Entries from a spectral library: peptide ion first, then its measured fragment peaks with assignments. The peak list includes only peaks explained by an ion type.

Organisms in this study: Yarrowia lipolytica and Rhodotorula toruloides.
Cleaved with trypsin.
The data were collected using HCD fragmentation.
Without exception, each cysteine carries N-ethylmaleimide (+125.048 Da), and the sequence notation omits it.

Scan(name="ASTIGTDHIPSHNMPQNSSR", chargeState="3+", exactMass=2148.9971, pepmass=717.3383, mz_array=[110.0706, 159.0762, 242.1123, 344.6731, 535.7433, 627.7866, 664.6510, 666.3211, 684.3279, 688.3356, 693.6604, 711.3367, 711.6583, 731.8340, 752.8591, 810.3650, 819.3817, 860.8917, 880.4047, 889.4075, 933.4233, 945.9434, 996.4702, 1254.5669], intensity_array=[10, 8, 36, 12, 12, 29, 30, 39, 11, 67, 15, 22, 9, 9, 9, 8, 16, 15, 15, 100, 28, 34, 21, 72], label=["imm. H", "b2", "b3-H2O", "y6²⁺", "y9²⁺", "y11²⁺", "y18³⁺", "b13²⁺", "y12²⁺", "y6", "y19³⁺", "prec-H2O³⁺", "prec-NH3³⁺", "b14²⁺", "y13²⁺", "y14²⁺", "y7", "y15²⁺", "y16-H2O²⁺", "y16²⁺", "y8", "y17²⁺", "y18²⁺", "y11"])
Assignment confidence: 0.99

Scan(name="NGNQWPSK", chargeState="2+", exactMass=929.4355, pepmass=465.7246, mz_array=[129.1022, 144.0765, 147.1127, 155.0454, 159.0922, 172.0719, 234.1454, 313.1874, 331.1989, 397.1508, 414.1746, 517.2796, 645.3356, 816.4060], intensity_array=[14, 11, 23, 8, 8, 11, 16, 11, 100, 17, 10, 26, 12, 25], label=["y1-H2O", "a2", "y1", "b2-NH3", "imm. W", "b2", "y2", "y3-H2O", "y3", "b4-NH3", "b4", "y4", "y5", "y7"])
Assignment confidence: 0.99